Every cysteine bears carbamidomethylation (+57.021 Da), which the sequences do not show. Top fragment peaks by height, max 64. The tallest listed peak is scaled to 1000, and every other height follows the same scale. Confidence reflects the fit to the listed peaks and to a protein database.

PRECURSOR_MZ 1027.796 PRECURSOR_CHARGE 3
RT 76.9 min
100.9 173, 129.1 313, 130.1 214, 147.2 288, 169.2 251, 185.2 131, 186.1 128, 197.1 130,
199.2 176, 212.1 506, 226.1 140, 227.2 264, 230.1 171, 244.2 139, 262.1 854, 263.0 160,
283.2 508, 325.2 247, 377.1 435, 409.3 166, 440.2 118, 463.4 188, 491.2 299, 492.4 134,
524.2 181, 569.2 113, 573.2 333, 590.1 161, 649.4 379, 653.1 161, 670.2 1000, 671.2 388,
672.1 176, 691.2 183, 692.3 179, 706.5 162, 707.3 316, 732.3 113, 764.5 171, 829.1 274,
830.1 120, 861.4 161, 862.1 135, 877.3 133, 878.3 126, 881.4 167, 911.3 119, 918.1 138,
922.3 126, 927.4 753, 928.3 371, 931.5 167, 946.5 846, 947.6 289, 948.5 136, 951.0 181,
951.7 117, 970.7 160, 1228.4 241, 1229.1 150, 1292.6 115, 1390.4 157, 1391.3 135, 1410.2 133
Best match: TVTPVKDEYEFDEDDEQ(+0.98)DRVPPVDDK (confidence 70%); alternatively none of these (confidence 30%)
Measured neutral mass: 3080.366 Da
Interpreted peaks: 670.2: y6, 262.1: y2, 927.4: y23^3, 377.1: y3, 671.2: y6 isotope, 573.2: y5, 707.3: y12^2, 129.1: y1-H2O, 147.2: y1, 1228.4: y20^2, 463.4: y8^2, 244.2: y2-H2O, 862.1: y21^3, 1292.6: y21^2 or b11-NH3

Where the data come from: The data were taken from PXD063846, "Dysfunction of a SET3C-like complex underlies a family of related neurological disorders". Sample species: Mus musculus. The sample: material: cells; treatment: bait: wild-type EGFP-ANKRD11. Digested with trypsin. Fragmentation technique: HCD. Fragments were measured at unit resolution, so match them within 0.5 m/z.